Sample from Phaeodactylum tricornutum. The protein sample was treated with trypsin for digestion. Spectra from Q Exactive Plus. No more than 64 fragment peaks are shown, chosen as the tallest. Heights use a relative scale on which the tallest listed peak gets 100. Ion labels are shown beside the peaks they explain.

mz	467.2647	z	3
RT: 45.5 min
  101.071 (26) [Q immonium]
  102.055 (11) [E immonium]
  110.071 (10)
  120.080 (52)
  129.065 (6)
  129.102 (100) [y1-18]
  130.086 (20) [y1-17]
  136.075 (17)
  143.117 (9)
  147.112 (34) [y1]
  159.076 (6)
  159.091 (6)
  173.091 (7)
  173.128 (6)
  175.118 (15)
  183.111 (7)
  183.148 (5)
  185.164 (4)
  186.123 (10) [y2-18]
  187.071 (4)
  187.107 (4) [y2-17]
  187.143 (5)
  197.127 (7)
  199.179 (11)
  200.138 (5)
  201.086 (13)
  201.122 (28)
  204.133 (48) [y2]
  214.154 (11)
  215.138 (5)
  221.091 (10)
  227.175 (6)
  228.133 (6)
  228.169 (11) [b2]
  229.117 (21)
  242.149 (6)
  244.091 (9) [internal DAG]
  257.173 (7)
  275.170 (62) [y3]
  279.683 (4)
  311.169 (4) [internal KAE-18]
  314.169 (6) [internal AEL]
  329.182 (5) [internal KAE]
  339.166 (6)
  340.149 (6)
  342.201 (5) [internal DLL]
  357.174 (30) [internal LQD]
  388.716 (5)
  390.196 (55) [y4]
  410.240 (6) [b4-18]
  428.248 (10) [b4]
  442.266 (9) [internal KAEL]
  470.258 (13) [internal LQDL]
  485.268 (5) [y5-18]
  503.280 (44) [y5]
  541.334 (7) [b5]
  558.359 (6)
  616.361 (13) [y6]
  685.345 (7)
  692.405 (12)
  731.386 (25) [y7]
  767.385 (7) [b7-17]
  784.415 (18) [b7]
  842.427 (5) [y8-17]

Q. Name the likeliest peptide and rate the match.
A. VKAELQDLLDAGK
Certainty: confident, 99%

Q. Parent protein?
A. peptide-methionine (S)-S-oxide reductase (PHATRDRAFT_17362, B7FP23), residues 124 to 136.

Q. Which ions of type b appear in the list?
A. b2, b4, b5 and b7.